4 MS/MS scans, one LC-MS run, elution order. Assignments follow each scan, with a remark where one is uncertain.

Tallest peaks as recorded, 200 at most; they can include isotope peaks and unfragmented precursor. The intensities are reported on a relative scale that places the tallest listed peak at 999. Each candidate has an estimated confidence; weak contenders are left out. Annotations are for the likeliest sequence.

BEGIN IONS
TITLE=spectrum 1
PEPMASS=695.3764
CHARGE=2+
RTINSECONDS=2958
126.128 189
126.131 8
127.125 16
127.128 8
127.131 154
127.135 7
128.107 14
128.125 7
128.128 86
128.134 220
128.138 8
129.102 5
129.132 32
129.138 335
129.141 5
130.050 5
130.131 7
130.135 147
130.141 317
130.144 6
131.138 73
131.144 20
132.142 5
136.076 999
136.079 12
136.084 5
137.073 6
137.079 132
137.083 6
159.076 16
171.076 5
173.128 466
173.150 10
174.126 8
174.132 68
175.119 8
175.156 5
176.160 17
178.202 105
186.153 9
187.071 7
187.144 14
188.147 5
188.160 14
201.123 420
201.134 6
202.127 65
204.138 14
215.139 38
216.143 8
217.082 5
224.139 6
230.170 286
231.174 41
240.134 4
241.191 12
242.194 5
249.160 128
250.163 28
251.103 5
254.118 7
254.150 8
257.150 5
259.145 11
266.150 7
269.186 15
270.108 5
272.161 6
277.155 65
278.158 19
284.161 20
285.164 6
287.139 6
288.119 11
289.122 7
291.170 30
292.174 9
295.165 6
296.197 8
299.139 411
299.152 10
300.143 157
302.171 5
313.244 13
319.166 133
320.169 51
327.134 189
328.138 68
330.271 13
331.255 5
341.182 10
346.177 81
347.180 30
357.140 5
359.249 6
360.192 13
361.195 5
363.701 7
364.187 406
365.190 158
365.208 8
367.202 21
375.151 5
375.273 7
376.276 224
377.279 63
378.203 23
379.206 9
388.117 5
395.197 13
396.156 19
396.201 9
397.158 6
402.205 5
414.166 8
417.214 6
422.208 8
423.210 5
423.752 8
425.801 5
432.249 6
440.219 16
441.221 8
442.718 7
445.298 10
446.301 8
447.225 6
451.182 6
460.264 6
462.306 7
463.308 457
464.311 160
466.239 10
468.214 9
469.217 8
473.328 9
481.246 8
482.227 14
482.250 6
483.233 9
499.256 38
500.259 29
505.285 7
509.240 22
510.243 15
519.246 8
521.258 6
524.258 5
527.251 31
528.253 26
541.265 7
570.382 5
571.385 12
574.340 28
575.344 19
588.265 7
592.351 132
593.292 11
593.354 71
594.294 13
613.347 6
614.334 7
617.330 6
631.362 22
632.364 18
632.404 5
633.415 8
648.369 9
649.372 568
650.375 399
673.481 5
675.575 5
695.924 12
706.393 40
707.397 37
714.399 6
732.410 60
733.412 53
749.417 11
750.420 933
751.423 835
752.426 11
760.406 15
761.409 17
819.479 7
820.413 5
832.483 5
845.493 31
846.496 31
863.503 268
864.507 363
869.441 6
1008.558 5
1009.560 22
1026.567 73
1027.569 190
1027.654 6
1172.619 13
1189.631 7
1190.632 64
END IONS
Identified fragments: {"126.128": "reporter", "126.131": "reporter", "127.125": "reporter", "127.128": "reporter", "127.131": "reporter", "127.135": "reporter", "128.125": "reporter", "128.128": "reporter", "128.134": "reporter", "128.138": "reporter", "129.132": "reporter", "129.138": "reporter", "129.141": "reporter", "130.131": "reporter", "130.135": "reporter", "130.141": "reporter", "130.144": "reporter", "131.138": "reporter", "131.144": "reporter", "132.142": "reporter M+1", "136.076": "Imm-Y", "159.076": "internal TG", "173.128": "a2", "174.132": "a2 M+1", "187.071": "internal GE", "187.144": "internal IT-CO", "201.123": "b2", "202.127": "b2 M+1", "215.139": "internal IT", "216.143": "internal IT M+1", "217.082": "internal ES", "230.170": "whole tag", "231.174": "whole tag M+1", "249.160": "internal IY-CO", "250.163": "internal IY-CO M+1", "254.150": "internal ITG-H2O", "270.108": "internal TGE-H2O", "272.161": "internal ITG", "277.155": "internal IY", "278.158": "internal IY M+1", "288.119": "internal TGE", "299.139": "internal YY-CO", "300.143": "internal YY-CO M+1", "327.134": "internal YY", "328.138": "internal YY M+1", "346.177": "b3-H2O", "347.180": "b3-H2O M+1", "359.249": "y1-NH3", "360.192": "internal YIT-H2O", "361.195": "internal YIT-H2O M+1", "364.187": "b3", "365.190": "b3 M+1", "367.202": "y5-NH3²⁺", "375.151": "internal TGES", "376.276": "y1", "377.279": "y1 M+1", "378.203": "internal YIT", "379.206": "internal YIT M+1", "440.219": "internal IYY", "441.221": "internal IYY M+1", "445.298": "y2-H2O", "463.308": "y2", "464.311": "y2 M+1", "499.256": "a4", "509.240": "b4-H2O", "510.243": "b4-H2O M+1", "527.251": "b4", "541.265": "internal YYIT", "574.340": "y3-H2O", "575.344": "y3-H2O M+1", "592.351": "y3", "593.354": "y3 M+1", "631.362": "y4-H2O", "632.364": "y4-H2O M+1", "649.372": "y4", "650.375": "y4 M+1", "732.410": "y5-H2O", "733.412": "y5-H2O M+1", "750.420": "y5", "751.423": "y5 M+1", "752.426": "y5 M+2", "845.493": "y6-H2O", "846.496": "y6-H2O M+1", "863.503": "y6", "1008.558": "y7-H2O", "1026.567": "y7", "1189.631": "y8"}
Peptide call: SIYYITGESK[TMT6plex] [99%]
Modifications: a TMT 6/10/11-plex tag on K10
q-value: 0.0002
Precursor neutral mass: 1388.738 Da

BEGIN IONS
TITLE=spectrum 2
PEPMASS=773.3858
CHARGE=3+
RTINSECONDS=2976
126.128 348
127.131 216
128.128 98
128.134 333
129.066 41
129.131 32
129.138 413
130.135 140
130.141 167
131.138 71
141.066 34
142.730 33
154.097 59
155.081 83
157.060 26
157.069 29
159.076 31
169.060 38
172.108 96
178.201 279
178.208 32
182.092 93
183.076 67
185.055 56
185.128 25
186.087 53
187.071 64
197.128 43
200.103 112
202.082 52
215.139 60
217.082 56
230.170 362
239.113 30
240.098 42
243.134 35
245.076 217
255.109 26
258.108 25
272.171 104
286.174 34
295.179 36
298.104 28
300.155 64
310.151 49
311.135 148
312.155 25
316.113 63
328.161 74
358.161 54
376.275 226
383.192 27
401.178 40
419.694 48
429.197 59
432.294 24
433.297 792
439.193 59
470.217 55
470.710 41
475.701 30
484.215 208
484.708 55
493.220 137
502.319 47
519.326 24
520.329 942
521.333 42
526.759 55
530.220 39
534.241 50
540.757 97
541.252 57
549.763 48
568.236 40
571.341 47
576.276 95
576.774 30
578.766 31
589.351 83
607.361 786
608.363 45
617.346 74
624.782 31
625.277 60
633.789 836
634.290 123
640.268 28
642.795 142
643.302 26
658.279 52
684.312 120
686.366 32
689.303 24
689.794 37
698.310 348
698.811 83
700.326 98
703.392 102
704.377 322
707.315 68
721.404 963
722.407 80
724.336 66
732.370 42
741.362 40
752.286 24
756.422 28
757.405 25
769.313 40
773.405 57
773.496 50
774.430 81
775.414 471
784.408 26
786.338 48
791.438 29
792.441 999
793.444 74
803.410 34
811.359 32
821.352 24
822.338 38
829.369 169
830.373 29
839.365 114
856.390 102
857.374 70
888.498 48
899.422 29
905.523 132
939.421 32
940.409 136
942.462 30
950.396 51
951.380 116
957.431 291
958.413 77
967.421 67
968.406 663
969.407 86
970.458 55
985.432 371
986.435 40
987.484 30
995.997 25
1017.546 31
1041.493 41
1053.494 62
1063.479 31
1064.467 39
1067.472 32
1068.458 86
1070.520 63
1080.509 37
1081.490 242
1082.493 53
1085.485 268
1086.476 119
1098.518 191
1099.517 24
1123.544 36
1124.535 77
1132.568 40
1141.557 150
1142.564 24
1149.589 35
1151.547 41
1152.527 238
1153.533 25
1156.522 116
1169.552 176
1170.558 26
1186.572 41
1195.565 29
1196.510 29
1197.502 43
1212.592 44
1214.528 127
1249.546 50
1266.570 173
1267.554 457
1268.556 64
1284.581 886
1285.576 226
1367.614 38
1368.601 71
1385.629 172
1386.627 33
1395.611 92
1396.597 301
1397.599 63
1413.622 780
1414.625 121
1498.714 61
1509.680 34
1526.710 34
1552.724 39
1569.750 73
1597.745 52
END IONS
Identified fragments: {"126.128": "reporter", "127.131": "reporter", "128.128": "reporter", "128.134": "reporter", "129.131": "reporter", "129.138": "reporter", "130.135": "reporter", "130.141": "reporter", "131.138": "reporter", "159.076": "internal AD-CO", "172.108": "a2", "182.092": "b2-H2O", "183.076": "b2-NH3", "185.128": "internal LA", "186.087": "internal AN", "187.071": "internal AD", "200.103": "b2", "202.082": "internal NS", "215.139": "internal EL-CO", "217.082": "internal DE-CO", "230.170": "whole tag", "240.098": "internal QE-H2O", "243.134": "internal EL", "245.076": "internal DE", "258.108": "internal QE", "295.179": "y4-H2O²⁺", "298.104": "internal ADE-H2O", "300.155": "internal LAD", "310.151": "b3-H2O", "311.135": "b3-NH3", "316.113": "internal ADE", "328.161": "b3", "358.161": "internal DEL", "376.275": "y1", "401.178": "internal ERD", "419.694": "b7-H2O²⁺", "429.197": "internal DELA", "433.297": "y2", "439.193": "b4-NH3", "484.215": "b8-H2O²⁺", "484.708": "b8-NH3²⁺", "493.220": "b8²⁺", "502.319": "y3-H2O", "520.329": "y3", "521.333": "y3 M+1", "530.220": "internal ERDE", "540.757": "b9-H2O²⁺", "541.252": "b9-NH3²⁺", "549.763": "b9²⁺", "568.236": "b5-NH3", "576.276": "b10-H2O²⁺", "576.774": "b10-H2O²⁺ M+1", "589.351": "y4-H2O", "607.361": "y4", "608.363": "y4 M+1", "633.789": "b11-H2O²⁺", "634.290": "b11-H2O²⁺ M+1", "642.795": "b11²⁺", "643.302": "b11²⁺ M+1", "698.310": "b12-H2O²⁺", "698.811": "b12-H2O²⁺ M+1", "703.392": "y5-H2O", "704.377": "y5-NH3", "707.315": "b12²⁺", "721.404": "y5", "722.407": "y5 M+1", "724.336": "b6-NH3", "741.362": "b6", "775.414": "y6-NH3", "792.441": "y6", "793.444": "y6 M+1", "839.365": "b7-NH3", "856.390": "b7", "888.498": "y7-NH3", "905.523": "y7", "967.421": "b8-H2O", "968.406": "b8-NH3", "969.407": "b8-NH3 M+1", "985.432": "b8", "986.435": "b8 M+1", "987.484": "y16-NH3²⁺", "995.997": "y16²⁺", "1017.546": "y8-NH3", "1070.520": "a9", "1080.509": "b9-H2O", "1081.490": "b9-NH3", "1082.493": "b9-NH3 M+1", "1098.518": "b9", "1099.517": "b9 M+1", "1132.568": "y9-NH3", "1141.557": "a10", "1142.564": "a10 M+1", "1149.589": "y9", "1151.547": "b10-H2O", "1152.527": "b10-NH3", "1153.533": "b10-NH3 M+1", "1169.552": "b10", "1170.558": "b10 M+1", "1266.570": "b11-H2O", "1267.554": "b11-NH3", "1268.556": "b11-NH3 M+1", "1284.581": "b11", "1285.576": "b11 M+1", "1385.629": "a12", "1386.627": "a12 M+1", "1395.611": "b12-H2O", "1396.597": "b12-NH3", "1397.599": "b12-NH3 M+1", "1413.622": "b12", "1414.625": "b12 M+1", "1498.714": "a13", "1509.680": "b13-NH3", "1526.710": "b13", "1569.750": "a14", "1597.745": "b14"}
Peptide call: QAQQERDELADEIANSSGK[TMT6plex] [99%]
Modifications: a TMT 6/10/11-plex tag on K19
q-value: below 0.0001
Precursor neutral mass: 2317.136 Da

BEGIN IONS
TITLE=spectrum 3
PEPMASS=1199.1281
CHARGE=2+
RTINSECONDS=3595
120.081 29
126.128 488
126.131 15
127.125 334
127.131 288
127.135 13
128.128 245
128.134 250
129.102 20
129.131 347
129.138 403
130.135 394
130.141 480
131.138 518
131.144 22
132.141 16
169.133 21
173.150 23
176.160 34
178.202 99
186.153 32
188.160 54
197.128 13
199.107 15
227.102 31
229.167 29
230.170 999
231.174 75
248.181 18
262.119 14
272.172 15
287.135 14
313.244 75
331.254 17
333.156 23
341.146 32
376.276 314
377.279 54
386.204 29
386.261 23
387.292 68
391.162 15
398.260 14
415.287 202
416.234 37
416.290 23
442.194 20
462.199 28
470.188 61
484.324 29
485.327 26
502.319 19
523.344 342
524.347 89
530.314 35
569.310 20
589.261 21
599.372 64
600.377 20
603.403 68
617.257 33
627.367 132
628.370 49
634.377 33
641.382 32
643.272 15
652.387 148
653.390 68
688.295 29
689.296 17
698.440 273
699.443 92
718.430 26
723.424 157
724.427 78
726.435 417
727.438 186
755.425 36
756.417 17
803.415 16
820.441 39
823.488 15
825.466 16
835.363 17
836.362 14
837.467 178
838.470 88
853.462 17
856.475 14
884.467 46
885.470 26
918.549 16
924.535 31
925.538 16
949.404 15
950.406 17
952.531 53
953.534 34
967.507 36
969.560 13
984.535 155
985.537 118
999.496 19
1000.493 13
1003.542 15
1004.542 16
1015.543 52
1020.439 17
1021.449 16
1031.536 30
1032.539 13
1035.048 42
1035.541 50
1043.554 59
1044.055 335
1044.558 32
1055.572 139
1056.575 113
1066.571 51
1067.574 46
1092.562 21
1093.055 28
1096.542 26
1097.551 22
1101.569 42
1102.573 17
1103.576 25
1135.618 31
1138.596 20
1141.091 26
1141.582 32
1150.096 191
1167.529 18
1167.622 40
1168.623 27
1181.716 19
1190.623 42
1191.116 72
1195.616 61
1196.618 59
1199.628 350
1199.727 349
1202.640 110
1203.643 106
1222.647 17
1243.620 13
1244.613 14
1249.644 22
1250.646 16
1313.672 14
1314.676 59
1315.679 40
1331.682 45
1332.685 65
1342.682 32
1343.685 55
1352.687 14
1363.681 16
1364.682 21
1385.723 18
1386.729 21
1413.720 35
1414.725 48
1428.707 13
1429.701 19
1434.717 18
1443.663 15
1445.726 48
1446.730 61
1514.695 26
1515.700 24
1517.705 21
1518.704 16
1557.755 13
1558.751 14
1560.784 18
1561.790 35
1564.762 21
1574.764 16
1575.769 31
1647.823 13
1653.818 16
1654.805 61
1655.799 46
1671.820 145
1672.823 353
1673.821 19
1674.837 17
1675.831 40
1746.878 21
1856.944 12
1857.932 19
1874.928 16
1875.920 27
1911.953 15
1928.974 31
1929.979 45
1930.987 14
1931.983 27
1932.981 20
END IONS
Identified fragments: {"120.081": "Imm-F", "126.128": "reporter", "126.131": "reporter", "127.125": "reporter", "127.131": "reporter", "127.135": "reporter", "128.128": "reporter", "128.134": "reporter", "129.131": "reporter", "129.138": "reporter", "130.135": "reporter", "130.141": "reporter", "131.138": "reporter", "131.144": "reporter", "132.141": "reporter M+1", "169.133": "a2", "197.128": "b2", "230.170": "whole tag", "231.174": "whole tag M+1", "333.156": "internal AFN", "341.146": "internal PEN", "376.276": "y1", "377.279": "y1 M+1", "391.162": "internal NEF", "462.199": "internal NEFA", "470.188": "internal PENE", "523.344": "y2", "524.347": "y2 M+1", "530.314": "internal DGK[TMT6plex]", "617.257": "internal PENEF", "627.367": "internal PDGK[TMT6plex]", "628.370": "internal PDGK[TMT6plex] M+1", "634.377": "y3-H2O", "641.382": "internal GK[TMT6plex]PE", "652.387": "y3", "653.390": "y3 M+1", "688.295": "internal PENEFA", "689.296": "internal PENEFA M+1", "698.440": "a5", "699.443": "a5 M+1", "723.424": "y4", "724.427": "y4 M+1", "726.435": "b5", "727.438": "b5 M+1", "820.441": "y5-NH3", "823.488": "b6", "837.467": "y5", "838.470": "y5 M+1", "853.462": "internal PDGK[TMT6plex]PE", "924.535": "a7", "925.538": "a7 M+1", "952.531": "b7", "953.534": "b7 M+1", "967.507": "y6-NH3", "984.535": "y6", "985.537": "y6 M+1", "1035.048": "y14-NH3²⁺", "1035.541": "y14-NH3²⁺ M+1", "1043.554": "y14²⁺", "1055.572": "y7", "1056.575": "y7 M+1", "1066.571": "b8", "1067.574": "b8 M+1", "1092.562": "y15-NH3²⁺", "1093.055": "y15-NH3²⁺ M+1", "1141.091": "y16-NH3²⁺", "1167.622": "a9", "1168.623": "a9 M+1", "1190.623": "parent-NH3²⁺", "1191.116": "parent-NH3²⁺ M+1", "1195.616": "b9", "1196.618": "b9 M+1", "1202.640": "y8", "1203.643": "y8 M+1", "1313.672": "y9-H2O", "1331.682": "y9", "1332.685": "y9 M+1", "1342.682": "b10", "1385.723": "a11", "1386.729": "a11 M+1", "1413.720": "b11", "1414.725": "b11 M+1", "1428.707": "y10-NH3", "1429.701": "y10-NH3 M+1", "1445.726": "y10", "1446.730": "y10 M+1", "1557.755": "y11-NH3", "1558.751": "y11-NH3 M+1", "1560.784": "b12", "1574.764": "y11", "1653.818": "y12-H2O", "1654.805": "y12-NH3", "1655.799": "y12-NH3 M+1", "1671.820": "y12", "1874.928": "b15", "1875.920": "b15 M+1"}
Peptide call: VPDGK[TMT6plex]PENEFAFNAEFK[TMT6plex] [99%]
Modifications: a TMT 6/10/11-plex tag on K5 and a TMT 6/10/11-plex tag on K17
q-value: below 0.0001
Precursor neutral mass: 2396.242 Da

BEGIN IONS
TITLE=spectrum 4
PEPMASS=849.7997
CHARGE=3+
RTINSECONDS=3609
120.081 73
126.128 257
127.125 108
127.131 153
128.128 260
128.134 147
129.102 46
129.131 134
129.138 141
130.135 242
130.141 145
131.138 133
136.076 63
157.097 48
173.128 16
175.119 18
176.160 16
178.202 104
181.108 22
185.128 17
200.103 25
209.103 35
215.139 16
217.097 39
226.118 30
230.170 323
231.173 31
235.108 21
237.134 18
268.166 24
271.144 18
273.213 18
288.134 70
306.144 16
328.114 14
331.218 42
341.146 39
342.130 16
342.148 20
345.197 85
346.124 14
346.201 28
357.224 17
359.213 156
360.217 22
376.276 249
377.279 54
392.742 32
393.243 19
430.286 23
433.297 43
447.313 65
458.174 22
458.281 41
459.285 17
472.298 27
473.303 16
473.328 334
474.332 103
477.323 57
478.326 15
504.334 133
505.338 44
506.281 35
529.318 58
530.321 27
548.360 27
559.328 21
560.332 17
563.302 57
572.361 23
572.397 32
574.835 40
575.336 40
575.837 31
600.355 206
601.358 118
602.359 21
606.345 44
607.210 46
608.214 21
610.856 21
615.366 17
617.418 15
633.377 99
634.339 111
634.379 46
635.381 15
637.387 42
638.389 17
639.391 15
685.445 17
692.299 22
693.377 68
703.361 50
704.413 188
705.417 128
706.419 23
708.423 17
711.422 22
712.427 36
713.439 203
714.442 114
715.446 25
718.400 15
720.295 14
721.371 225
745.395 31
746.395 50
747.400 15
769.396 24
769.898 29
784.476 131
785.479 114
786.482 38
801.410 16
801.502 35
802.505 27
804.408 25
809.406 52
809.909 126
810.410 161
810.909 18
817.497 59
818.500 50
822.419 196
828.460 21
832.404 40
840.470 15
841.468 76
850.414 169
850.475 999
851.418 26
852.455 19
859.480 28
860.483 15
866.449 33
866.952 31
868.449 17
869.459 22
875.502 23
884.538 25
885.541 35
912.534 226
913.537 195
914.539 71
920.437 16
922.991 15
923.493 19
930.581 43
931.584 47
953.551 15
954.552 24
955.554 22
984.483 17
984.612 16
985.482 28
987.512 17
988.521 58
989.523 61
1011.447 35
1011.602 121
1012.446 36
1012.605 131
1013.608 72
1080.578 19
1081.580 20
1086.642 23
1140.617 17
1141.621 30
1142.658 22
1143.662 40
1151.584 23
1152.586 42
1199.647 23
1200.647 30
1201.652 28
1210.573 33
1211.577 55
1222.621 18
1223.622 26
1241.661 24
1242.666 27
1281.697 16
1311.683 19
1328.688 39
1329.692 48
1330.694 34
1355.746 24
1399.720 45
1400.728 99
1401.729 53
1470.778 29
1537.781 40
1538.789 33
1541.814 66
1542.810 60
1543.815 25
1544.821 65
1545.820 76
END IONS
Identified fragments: {"126.128": "reporter", "127.125": "reporter", "127.131": "reporter", "128.128": "reporter", "128.134": "reporter", "129.131": "reporter", "129.138": "reporter", "130.135": "reporter", "130.141": "reporter", "131.138": "reporter", "230.170": "whole tag", "231.173": "whole tag M+1", "331.218": "a1", "359.213": "b1", "360.217": "b1 M+1", "376.276": "y1", "377.279": "y1 M+1", "430.286": "y2-NH3", "447.313": "y2", "472.298": "b2", "473.303": "b2 M+1", "504.334": "y3", "505.338": "y3 M+1", "529.318": "b3", "530.321": "b3 M+1", "572.361": "a4", "574.835": "b9²⁺", "575.336": "b9²⁺ M+1", "575.837": "b9²⁺ M+2", "600.355": "b4", "601.358": "b4 M+1", "602.359": "b4 M+2", "615.366": "y4-H2O", "633.377": "y4", "634.379": "y4 M+1", "635.381": "y4 M+2", "685.445": "a5", "704.413": "y5", "705.417": "y5 M+1", "706.419": "y5 M+2", "713.439": "b5", "714.442": "b5 M+1", "715.446": "b5 M+2", "784.476": "b6", "785.479": "b6 M+1", "786.482": "b6 M+2", "809.406": "b14²⁺", "809.909": "y14-NH3²⁺", "810.410": "y14-NH3²⁺ M+1", "810.909": "y14-NH3²⁺ M+2", "817.497": "y6", "818.500": "y6 M+1", "884.538": "a7", "912.534": "b7", "913.537": "b7 M+1", "914.539": "b7 M+2", "930.581": "y7", "931.584": "y7 M+1", "1011.602": "b8", "1012.605": "b8 M+1", "1013.608": "b8 M+2", "1199.647": "y10", "1200.647": "y10 M+1", "1201.652": "y10 M+2", "1328.688": "y11", "1329.692": "y11 M+1", "1330.694": "y11 M+2", "1399.720": "y12"}
Peptide call: [TMT6plex]-EIGAIAQVHAEN[Ammonia-loss]GDLIAEGAK[TMT6plex] [70%]
Precursor neutral mass: 2546.377 Da

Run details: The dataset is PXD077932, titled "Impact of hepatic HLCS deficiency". Organism: Mus musculus. Recorded for this sample: run type: fraction series; material: liver; genotype: Hlcs floxed; time: 24 h fasted; tmt mix: eGFP-injected control and iCre-injected Hlcs liver knockout; fraction: 14. Enzyme used for proteolysis: trypsin. The spectra come from Orbitrap Fusion Lumos, and fragmentation was by HCD.